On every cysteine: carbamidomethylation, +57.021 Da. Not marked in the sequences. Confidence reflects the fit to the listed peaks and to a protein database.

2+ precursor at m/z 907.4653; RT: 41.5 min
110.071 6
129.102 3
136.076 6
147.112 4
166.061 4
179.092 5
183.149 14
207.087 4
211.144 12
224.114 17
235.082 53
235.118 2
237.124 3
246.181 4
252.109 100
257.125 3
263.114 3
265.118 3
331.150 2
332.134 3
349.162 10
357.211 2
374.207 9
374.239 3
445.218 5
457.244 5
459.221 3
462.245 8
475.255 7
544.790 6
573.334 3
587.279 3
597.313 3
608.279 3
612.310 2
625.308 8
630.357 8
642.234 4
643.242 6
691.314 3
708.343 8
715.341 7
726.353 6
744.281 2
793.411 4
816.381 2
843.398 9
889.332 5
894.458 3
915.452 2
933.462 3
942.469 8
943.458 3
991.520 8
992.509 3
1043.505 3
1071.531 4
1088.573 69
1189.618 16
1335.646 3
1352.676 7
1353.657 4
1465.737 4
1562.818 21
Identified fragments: immonium H at 110.071 | y1-H2O at 129.102 | immonium Y at 136.076 | y1 at 147.112 | int(PL-CO) at 183.149 | int(PL) at 211.144 | a2 at 224.114 | b2-NH3 at 235.082 | int(HP) at 235.118 | int(YT-CO) at 237.124 | y2 at 246.181 | b2 at 252.109 | int(QQ) at 257.125 | int(YT) at 265.118 | b3-H2O at 331.150 | b3-NH3 at 332.134 | b3 at 349.162 | y3-NH3 at 357.211 | int(PLY) at 374.207 | y3 at 374.239 | b4-NH3 at 445.218 | int(YTPP) at 459.221 | b4 at 462.245 | int(PLYT) at 475.255 | y10²⁺ at 544.790 | y5 at 573.334 | int(PPTYGA) at 587.279 | a5 at 597.313 | b5-NH3 at 608.279 | b5 at 625.308 | y6 at 630.357 | b6-H2O at 708.343 | b6 at 726.353 | y7 at 793.411 | y8 at 894.458 | y9 at 991.520 | y10 at 1088.573 | y11 at 1189.618 | y12-NH3 at 1335.646 | y12 at 1352.676 | y14 at 1562.818
Rank 1: NHPLYTPPTYGAQQVK
ID confidence: high
Other candidates: nothing close
Mods: none
Formula: C83H124N22O24
Calculated monoisotopic mass: 1812.9159 Da
Error: +0.1 ppm
Bonds covered: 13 of 15
Protein match: Very-long-chain enoyl-CoA reductase (TECR, Q9NZ01)
Protein's organism: Homo sapiens
Measured neutral mass: 1812.916 Da
Stretches of unproven order: N1-H2, A12-Q13

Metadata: Sample: Homo sapiens. Sample details: clinical group: histologically normal; time: adult; material: B cells; extract: basic reversed-phase peptide fractionation; method: basic reversed-phase fractionation, LTQ Orbitrap Elite; fraction: 09. Fragmentation | HCD.